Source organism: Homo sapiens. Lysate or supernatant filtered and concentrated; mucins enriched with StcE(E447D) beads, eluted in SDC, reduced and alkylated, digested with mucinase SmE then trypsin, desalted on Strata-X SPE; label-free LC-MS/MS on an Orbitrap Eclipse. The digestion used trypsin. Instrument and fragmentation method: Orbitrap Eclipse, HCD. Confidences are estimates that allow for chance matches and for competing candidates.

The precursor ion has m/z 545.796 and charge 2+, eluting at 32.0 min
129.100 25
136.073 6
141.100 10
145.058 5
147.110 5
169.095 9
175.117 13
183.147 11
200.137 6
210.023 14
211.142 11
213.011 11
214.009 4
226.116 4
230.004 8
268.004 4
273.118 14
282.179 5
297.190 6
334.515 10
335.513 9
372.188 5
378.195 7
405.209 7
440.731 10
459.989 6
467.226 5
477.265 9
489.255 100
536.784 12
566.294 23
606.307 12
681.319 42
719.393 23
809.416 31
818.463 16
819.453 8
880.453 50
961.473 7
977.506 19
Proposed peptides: {"LPAKDVYER": "90%"}
Molecular formula: C49H79N13O15
Calculated mass: 1089.5819 Da
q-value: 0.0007
Observed mass: 1089.577 Da
Residues the ladder does not order: Y7-E8
Matched peaks:
129.100 25 ?
136.073 6 immonium Y
141.100 10 ?
145.058 5 ?
147.110 5 ?
169.095 9 ?
175.117 13 y1
183.147 11 a2
200.137 6 ?
210.023 14 ?
211.142 11 b2
213.011 11 ?
214.009 4 ?
226.116 4 ?
230.004 8 ?
268.004 4 ?
273.118 14 ?
282.179 5 b3
297.190 6 int(PAK)
334.515 10 ?
335.513 9 ?
372.188 5 ?
378.195 7 ?
405.209 7 y6(2+)
440.731 10 y7(2+)
459.989 6 ?
467.226 5 y3
477.265 9 ?
489.255 100 y8(2+)
536.784 12 ?
566.294 23 y4
606.307 12 ?
681.319 42 y5
719.393 23 ?
809.416 31 y6
818.463 16 ?
819.453 8 ?
880.453 50 y7
961.473 7 ?
977.506 19 y8